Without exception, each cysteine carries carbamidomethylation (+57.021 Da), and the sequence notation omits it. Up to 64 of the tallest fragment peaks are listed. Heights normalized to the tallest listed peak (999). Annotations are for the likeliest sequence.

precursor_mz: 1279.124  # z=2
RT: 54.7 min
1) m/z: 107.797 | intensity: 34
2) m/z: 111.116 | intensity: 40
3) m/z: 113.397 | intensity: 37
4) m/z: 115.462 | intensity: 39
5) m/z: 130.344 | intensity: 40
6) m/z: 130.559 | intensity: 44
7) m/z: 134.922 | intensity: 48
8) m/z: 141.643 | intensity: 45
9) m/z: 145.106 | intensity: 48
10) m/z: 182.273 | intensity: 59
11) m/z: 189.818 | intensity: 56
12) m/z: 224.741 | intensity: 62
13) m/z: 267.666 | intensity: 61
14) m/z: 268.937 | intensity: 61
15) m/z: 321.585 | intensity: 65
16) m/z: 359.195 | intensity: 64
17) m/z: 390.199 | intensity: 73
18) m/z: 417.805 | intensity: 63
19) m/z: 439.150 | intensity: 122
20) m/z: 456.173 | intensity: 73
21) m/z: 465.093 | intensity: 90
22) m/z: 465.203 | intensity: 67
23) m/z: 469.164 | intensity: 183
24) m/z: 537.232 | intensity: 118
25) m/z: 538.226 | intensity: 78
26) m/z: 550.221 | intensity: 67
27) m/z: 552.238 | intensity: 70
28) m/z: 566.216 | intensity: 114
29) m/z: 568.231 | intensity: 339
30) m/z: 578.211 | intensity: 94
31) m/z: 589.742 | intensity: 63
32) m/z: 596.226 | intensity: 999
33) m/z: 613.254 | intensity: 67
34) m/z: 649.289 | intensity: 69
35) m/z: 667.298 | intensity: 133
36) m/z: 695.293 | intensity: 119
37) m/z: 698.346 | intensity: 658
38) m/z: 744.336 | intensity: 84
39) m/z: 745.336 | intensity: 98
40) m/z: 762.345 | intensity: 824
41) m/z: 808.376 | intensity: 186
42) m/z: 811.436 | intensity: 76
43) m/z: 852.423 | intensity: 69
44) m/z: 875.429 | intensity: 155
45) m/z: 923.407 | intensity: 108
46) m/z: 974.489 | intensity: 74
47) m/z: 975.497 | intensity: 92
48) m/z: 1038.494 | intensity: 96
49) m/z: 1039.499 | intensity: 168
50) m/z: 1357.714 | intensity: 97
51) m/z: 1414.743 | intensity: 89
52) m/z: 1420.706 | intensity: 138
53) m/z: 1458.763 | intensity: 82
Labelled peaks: 390.199 y4 | 537.232 y5 +M[+15.9949] | 762.345 y7 +PQ | 875.429 y8 +L | 1038.494 y9 +Y | 1420.706 y13 | 596.226 b6 | 695.293 b7 +V | 808.376 b8 +L | 923.407 b9 +D | 698.346 y7-CH4SO | 744.336 y7-H2O | 811.436 y8-CH4SO | 974.489 y9-CH4SO | 578.211 b6-H2O | 568.231 a6 | 667.298 a7
Top hit: QSAADVVLDITPTAIYLPQM[+15.9949]GGEK with an aluminium ion in place of three protons (+23.958 Da); the site is not settled 0.40

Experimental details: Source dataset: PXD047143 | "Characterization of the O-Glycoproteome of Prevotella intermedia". The sample under study is from Prevotella intermedia ATCC 25611 = DSM 20706. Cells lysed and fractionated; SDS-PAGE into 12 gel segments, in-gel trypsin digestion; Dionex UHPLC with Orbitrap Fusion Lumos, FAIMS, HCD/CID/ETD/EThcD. The digesting enzyme was trypsin. Instrument | Orbitrap Fusion Lumos.